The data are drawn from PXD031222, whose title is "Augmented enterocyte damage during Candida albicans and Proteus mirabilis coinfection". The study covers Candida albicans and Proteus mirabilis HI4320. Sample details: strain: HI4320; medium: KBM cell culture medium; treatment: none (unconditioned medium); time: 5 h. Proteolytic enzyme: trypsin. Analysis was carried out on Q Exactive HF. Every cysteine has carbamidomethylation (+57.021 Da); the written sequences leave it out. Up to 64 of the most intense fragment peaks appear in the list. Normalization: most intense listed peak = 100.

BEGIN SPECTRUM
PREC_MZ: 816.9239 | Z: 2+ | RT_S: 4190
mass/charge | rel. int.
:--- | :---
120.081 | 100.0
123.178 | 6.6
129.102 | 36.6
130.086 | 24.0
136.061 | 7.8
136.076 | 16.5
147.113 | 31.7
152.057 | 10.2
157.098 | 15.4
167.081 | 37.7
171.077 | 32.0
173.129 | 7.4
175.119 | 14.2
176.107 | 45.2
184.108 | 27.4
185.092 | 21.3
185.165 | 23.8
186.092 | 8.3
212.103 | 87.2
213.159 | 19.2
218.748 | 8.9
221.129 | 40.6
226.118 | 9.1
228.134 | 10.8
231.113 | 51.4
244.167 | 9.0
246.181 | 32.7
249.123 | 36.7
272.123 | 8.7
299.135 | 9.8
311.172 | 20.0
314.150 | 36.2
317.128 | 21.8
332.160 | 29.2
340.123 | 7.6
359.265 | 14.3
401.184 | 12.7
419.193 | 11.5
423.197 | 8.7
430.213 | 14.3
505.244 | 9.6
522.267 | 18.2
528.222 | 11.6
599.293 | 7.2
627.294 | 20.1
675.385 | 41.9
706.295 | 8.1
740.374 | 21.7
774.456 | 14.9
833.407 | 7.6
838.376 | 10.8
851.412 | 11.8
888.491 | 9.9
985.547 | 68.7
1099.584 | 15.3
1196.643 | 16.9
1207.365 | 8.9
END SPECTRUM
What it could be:
1. FTTSPNPNVGCVIVK 0.99
Mods: only the fixed ones
Formula: C72H117N19O22S
Calculated mass: 1631.8341 Da
Precursor mass error: -0.5 ppm
Intensity explained: 73%
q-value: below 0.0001
Protein: Riboflavin biosynthesis protein RibD (ribD, B4EU18)
Organism: Proteus mirabilis
Precursor neutral mass: 1631.833 Da
Peak labels:
| m/z | ion |
|---|---|
| 120.081 | immonium F |
| 129.102 | y1-H2O |
| 130.086 | y1-NH3 |
| 147.113 | y1 |
| 157.098 | int VG |
| 167.081 | int SP-H2O |
| 184.108 | int PN-CO |
| 185.092 | int SP |
| 185.165 | int VI-CO |
| 212.103 | int PN |
| 213.159 | int VI |
| 221.129 | a2 |
| 231.113 | b2-H2O |
| 246.181 | y2 |
| 249.123 | b2 |
| 299.135 | int SPN |
| 311.172 | int PNV |
| 317.128 | int VGC |
| 332.160 | b3-H2O |
| 359.265 | y3 |
| 419.193 | b4-H2O |
| 423.197 | int PNPN |
| 430.213 | int GCVI |
| 522.267 | int PNPNV |
| 528.222 | int PNVGC |
| 627.294 | int PNVGCV |
| 675.385 | y6 |
| 774.456 | y7 |
| 888.491 | y8 |
| 985.547 | y9 |
| 1099.584 | y10 |
| 1196.643 | y11 |